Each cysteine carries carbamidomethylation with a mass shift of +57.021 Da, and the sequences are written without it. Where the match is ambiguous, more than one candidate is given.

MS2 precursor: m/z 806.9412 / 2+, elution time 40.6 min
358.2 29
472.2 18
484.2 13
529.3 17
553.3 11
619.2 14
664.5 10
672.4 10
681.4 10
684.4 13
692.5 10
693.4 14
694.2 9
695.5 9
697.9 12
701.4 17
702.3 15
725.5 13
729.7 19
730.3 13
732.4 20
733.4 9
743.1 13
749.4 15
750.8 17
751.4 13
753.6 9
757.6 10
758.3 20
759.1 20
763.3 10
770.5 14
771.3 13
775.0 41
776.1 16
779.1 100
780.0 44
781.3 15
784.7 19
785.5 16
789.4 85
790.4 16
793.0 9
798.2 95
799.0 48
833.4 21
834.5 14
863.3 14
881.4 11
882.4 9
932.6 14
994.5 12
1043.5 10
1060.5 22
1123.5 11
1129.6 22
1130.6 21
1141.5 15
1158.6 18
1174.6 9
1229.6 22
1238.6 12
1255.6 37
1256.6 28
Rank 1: PPSGTIQVTLFNPNK
Reliability: 0.99
Close rivals: n/a
Mods: none; Calculated mass: 1611.8621 Da; Precursor mass error: +3.6 ppm; Bonds covered: 8 of 14; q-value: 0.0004; Neutral mass: 1611.868 Da; Specificity: one end was not made by the enzyme
Annotation:
358.2 29 y3
472.2 18 y4
484.2 13 none
529.3 17 none
553.3 11 b6
619.2 14 y5
664.5 10 none
672.4 10 none
681.4 10 b7
684.4 13 none
692.5 10 none
693.4 14 none
694.2 9 none
695.5 9 none
697.9 12 none
701.4 17 none
702.3 15 none
725.5 13 none
729.7 19 none
730.3 13 none
732.4 20 y6
733.4 9 y6 M+1
743.1 13 none
749.4 15 none
750.8 17 none
751.4 13 none
753.6 9 none
757.6 10 none
758.3 20 y14²⁺
759.1 20 none
763.3 10 none
770.5 14 none
771.3 13 none
775.0 41 none
776.1 16 none
779.1 100 none
780.0 44 none
781.3 15 none
784.7 19 none
785.5 16 none
789.4 85 none
790.4 16 none
793.0 9 none
798.2 95 prec-H2O²⁺
799.0 48 none
833.4 21 y7
834.5 14 y7 M+1
863.3 14 b9-H2O
881.4 11 b9
882.4 9 none
932.6 14 y8
994.5 12 b10
1043.5 10 y9-NH3
1060.5 22 y9
1123.5 11 b11-H2O
1129.6 22 none
1130.6 21 none
1141.5 15 b11
1158.6 18 none
1174.6 9 none
1229.6 22 none
1238.6 12 b12-NH3
1255.6 37 b12
1256.6 28 none

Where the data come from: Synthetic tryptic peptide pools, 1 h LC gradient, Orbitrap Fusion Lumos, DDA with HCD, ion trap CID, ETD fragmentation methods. Recorded for this sample: run type: standard; material: synthetic tryptic peptide pool. Ions fragmented via CID. Expect fragment mass errors of up to 0.5 m/z. Material: synthetic peptides.